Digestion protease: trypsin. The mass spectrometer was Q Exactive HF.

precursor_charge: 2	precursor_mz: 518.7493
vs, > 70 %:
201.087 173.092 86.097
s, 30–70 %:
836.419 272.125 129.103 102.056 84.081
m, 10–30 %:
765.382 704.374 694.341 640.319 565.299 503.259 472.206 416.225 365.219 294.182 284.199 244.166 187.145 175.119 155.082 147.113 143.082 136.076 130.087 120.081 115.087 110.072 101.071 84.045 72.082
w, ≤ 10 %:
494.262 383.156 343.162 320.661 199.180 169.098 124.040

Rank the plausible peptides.
1) AEAAQ(+0.98)AEAFK [99%]

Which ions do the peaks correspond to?
ion	m/z
imm. E-H2O	84.045
imm. K-NH3	84.081
imm. E	102.056
internal-AA-CO	115.087
imm. F	120.081
y1-H2O	129.103
y1-NH3	130.087
internal-AA	143.082
y1	147.113
a2	173.092
b2	201.087
b3	272.125
y2	294.182
b4	343.162
y3	365.219
b5	472.206
y4	494.262
y5	565.299
y6	694.341
y7	765.382
y8	836.419

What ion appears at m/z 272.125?
The peak at m/z 272.125 is b3: the first 3 residues (AEA), charge 1+.

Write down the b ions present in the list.
b2, b3, b4 and b5.